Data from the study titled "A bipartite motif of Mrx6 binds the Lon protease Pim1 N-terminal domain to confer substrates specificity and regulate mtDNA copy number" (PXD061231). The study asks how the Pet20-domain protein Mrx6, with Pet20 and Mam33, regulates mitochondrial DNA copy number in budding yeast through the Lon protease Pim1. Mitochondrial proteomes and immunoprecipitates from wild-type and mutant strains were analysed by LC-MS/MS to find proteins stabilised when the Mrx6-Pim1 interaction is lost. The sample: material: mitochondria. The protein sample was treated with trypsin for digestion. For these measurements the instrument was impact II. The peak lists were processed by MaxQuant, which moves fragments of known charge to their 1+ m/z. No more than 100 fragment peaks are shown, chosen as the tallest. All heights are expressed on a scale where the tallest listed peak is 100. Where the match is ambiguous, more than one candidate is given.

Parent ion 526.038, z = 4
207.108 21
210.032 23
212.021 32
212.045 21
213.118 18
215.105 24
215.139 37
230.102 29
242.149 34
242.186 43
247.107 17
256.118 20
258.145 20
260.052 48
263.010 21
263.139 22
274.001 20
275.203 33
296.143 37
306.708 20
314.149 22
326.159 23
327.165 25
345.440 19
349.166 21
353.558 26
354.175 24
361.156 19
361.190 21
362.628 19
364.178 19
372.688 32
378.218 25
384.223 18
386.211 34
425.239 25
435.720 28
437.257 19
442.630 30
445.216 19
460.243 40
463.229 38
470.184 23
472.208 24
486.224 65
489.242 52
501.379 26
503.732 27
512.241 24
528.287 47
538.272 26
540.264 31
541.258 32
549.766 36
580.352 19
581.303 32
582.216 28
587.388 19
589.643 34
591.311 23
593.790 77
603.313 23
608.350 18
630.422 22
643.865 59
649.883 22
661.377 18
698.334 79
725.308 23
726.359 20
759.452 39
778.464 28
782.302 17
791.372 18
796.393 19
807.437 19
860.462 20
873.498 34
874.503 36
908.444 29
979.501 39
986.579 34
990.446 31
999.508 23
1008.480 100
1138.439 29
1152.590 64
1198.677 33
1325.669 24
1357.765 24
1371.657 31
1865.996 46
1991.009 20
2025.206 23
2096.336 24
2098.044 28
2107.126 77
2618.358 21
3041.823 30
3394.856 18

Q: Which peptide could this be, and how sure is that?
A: KTMQPGTAAGTAINEEILKK
Certainty: confident

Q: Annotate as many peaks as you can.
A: [(275.203, "y2+"), (501.379, "y4+"), (630.422, "y5+"), (759.452, "y6+"), (873.498, "y7+"), (437.257, "y7++"), (986.579, "y8+"), (608.350, "y11++"), (643.865, "y12++"), (1357.765, "y13+"), (361.190, "b3+"), (489.242, "b4+"), (372.688, "b7++"), (306.708, "y5-H2O++"), (1198.677, "y11-NH3+"), (726.359, "b7-H2O+"), (364.178, "b7-NH3++"), (463.229, "b10-H2O++"), (549.766, "b12-NH3++"), (1325.669, "b14-NH3+"), (327.165, "internal-PGTA"), (874.503, "y7+ M+1")]

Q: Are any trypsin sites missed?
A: The count is 2, after K1 and K19.

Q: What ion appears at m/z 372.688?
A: Peak at m/z 372.688, assigned b7++: the first 7 residues (KTMQPGT), charge 2+.